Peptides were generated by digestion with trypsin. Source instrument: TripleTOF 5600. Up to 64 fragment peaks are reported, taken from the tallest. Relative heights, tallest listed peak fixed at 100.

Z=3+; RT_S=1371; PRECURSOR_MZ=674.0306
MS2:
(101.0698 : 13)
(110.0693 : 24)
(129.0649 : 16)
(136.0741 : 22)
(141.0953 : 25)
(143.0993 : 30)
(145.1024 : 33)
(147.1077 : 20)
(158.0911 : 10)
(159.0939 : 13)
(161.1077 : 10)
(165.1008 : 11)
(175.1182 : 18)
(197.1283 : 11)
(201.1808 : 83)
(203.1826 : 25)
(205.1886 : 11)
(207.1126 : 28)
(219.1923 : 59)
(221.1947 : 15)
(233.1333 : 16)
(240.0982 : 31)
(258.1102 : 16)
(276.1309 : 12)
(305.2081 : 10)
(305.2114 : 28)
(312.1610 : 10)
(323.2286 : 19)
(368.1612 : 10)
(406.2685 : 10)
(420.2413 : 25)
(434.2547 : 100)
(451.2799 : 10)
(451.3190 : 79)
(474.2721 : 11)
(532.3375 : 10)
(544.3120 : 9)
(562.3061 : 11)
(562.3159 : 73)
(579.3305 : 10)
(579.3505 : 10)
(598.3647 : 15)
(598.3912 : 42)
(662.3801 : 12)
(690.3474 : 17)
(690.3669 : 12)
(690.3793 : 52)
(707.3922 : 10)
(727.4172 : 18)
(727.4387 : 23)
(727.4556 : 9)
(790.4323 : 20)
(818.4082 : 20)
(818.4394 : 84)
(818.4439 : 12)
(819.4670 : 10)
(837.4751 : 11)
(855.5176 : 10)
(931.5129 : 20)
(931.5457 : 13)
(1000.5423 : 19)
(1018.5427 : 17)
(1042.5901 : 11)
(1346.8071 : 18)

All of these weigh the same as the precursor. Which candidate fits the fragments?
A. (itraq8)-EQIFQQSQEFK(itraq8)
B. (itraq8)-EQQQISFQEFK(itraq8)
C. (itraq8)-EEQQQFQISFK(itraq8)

B ((itraq8)-EQQQISFQEFK(itraq8)). Matching b and y ions: 5 for A, 9 for B and 3 for C.

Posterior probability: 0.99
Marked peaks: 451.3190 is y(1) +K(itraq8), 598.3912 is y(2) +F, 727.4387 is y(3) +E, 434.2547 is b(1) +(itraq8)-E, 562.3159 is b(2) +Q, 690.3669 is b(3) +Q, 818.4394 is b(4) +Q, 931.5129 is b(5) +I, 1018.5427 is b(6) +S, 837.4751 is y(4)-H2O, 544.3120 is b(2)-H2O, 1000.5423 is b(6)-H2O, 662.3801 is a(3), 790.4323 is a(4), 101.0698 is immonium Q, 305.2114 is cleaved tag